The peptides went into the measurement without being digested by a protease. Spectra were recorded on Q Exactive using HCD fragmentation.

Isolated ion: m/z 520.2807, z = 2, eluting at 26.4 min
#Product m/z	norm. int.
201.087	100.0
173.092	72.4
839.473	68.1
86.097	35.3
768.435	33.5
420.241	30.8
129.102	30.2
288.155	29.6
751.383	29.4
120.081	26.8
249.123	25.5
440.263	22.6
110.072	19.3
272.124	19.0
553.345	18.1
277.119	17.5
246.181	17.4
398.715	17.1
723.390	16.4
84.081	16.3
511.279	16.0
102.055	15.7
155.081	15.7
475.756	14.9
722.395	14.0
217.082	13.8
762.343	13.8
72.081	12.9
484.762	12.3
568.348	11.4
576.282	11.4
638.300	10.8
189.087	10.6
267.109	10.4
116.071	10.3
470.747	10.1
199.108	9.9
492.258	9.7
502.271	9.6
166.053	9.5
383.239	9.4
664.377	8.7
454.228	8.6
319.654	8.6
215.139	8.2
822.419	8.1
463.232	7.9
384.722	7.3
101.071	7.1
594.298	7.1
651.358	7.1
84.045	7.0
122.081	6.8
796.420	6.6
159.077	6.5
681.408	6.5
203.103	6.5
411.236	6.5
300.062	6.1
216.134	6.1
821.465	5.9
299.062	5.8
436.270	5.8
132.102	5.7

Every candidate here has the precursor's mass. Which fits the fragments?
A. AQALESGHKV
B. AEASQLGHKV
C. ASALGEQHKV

B = AEASQLGHKV. Matched b and y ion counts: 4 for A, 12 for B and 4 for C.

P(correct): 99%
Marked peaks: imm V at 72.081 | imm E-18 at 84.045 | imm K-17 at 84.081 | imm L/I at 86.097 | imm Q at 101.071 | imm E at 102.055 | imm H at 110.072 | AS internal at 159.077 | a2 at 173.092 | b2 at 201.087 | y2 at 246.181 | b3 at 272.124 | y3 at 383.239 | y7(2+) at 384.722 | y8-18(2+) at 411.236 | y8(2+) at 420.241 | LGHK internal at 436.270 | y4 at 440.263 | y9-18(2+) at 475.756 | y9(2+) at 484.762 | precursor-18(2+) at 511.279 | y5 at 553.345 | y6-17 at 664.377 | y6 at 681.408 | y7 at 768.435 | y8-18 at 821.465 | y8 at 839.473